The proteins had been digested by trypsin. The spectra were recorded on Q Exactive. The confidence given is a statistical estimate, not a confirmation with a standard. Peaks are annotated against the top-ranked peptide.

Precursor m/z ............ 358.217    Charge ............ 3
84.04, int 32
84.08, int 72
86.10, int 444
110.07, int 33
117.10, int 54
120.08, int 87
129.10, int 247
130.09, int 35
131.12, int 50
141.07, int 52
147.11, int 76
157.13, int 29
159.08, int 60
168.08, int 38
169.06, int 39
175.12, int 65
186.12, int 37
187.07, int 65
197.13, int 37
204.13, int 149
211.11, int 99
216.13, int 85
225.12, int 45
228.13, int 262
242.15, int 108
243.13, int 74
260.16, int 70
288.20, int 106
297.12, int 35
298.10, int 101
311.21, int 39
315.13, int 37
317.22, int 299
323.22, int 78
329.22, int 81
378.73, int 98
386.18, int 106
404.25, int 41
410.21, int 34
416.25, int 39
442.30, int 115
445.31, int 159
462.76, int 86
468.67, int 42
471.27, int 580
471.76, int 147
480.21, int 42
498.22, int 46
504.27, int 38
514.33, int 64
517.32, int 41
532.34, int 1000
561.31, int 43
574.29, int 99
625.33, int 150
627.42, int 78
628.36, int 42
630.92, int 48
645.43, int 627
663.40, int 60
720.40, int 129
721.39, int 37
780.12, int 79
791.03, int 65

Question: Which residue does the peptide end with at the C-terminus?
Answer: Residue: lysine (K).

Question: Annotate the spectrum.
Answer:
| m/z | ion |
|---|---|
| 147.11 | y1 +K |
| 204.13 | y2 +G |
| 317.22 | y3 +L |
| 445.31 | y4 +K |
| 532.34 | y5 +S |
| 645.43 | y6 +L |
| 323.22 | y6²⁺ |
| 416.25 | y8²⁺ +GE |
| 242.15 | b2 +IQ |
| 129.10 | y1-H2O |
| 130.09 | y1-NH3 |
| 186.12 | y2-H2O |
| 514.33 | y5-H2O |
| 627.42 | y6-H2O |
| 378.73 | y7-H2O²⁺ |
| 471.27 | y9-H2O²⁺ |
| 471.76 | y9-NH3²⁺ |
| 225.12 | b2-NH3 |
| 410.21 | b4-H2O |
| 159.08 | internal-GE-CO |
| 169.06 | internal-GE-H2O |
| 187.07 | internal-GE |
| 216.13 | internal-SK |
| 243.13 | internal-EL |
| 297.12 | internal-QGE-H2O |
| 311.21 | internal-LSK-H2O |
| 315.13 | internal-QGE |
| 329.22 | internal-LSK |
| 442.30 | internal-LSKL |
| 84.04 | Imm-E-H2O |
| 84.08 | Imm-K-NH3 |
| 86.10 | Imm-L/I |

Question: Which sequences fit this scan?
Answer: IQGELSKLGK [99%]

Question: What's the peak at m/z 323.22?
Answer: m/z 323.22 is labelled y6²⁺, which refers to the last 6 residues (LSKLGK), charge 2+.